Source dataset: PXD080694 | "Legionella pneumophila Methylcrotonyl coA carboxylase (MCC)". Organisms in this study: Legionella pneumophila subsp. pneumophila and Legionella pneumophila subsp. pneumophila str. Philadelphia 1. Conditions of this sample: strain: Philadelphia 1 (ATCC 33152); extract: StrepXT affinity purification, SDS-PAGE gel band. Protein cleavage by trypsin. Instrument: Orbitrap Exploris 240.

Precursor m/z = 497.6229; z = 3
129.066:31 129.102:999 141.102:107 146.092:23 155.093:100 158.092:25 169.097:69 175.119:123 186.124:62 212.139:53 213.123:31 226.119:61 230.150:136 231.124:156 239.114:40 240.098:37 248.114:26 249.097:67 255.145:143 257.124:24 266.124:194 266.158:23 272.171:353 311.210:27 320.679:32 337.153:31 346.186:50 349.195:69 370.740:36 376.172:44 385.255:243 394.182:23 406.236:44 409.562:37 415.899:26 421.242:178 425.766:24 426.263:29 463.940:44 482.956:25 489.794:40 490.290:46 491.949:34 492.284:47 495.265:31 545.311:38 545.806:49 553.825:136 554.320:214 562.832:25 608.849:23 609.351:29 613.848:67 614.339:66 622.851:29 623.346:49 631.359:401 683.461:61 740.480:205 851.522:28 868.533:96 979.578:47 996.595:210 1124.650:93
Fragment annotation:
175.119: y1 +R
272.171: y2 +P
385.255: y3 +L
683.461: y5 +K(+57.02)L
740.480: y6 +G
370.740: y6 2+
868.533: y7 +Q
996.595: y8 +Q
1124.650: y9 +Q
562.832: y9 2+
631.359: y10 2+ +H
421.242: y10 3+
463.940: y11 3+ +K
230.150: b2 +TK
495.265: b4 +HQ
158.092: y1-NH3
255.145: y2-NH3
426.263: y7-NH3 2+
979.578: y8-NH3
490.290: y8-NH3 2+
554.320: y9-NH3 2+
622.851: y10-NH3 2+
212.139: b2-H2O
213.123: b2-NH3
349.195: b3-H2O
491.949: parent-NH3 3+
257.124: QQ internal
266.124: HQ internal
394.182: HQQ internal
492.284: parent-NH3 3+ M+1
First choice: TKHQQQGK(+57.02)LLPR
Match probability: 70%
Precursor neutral mass: 1489.847 Da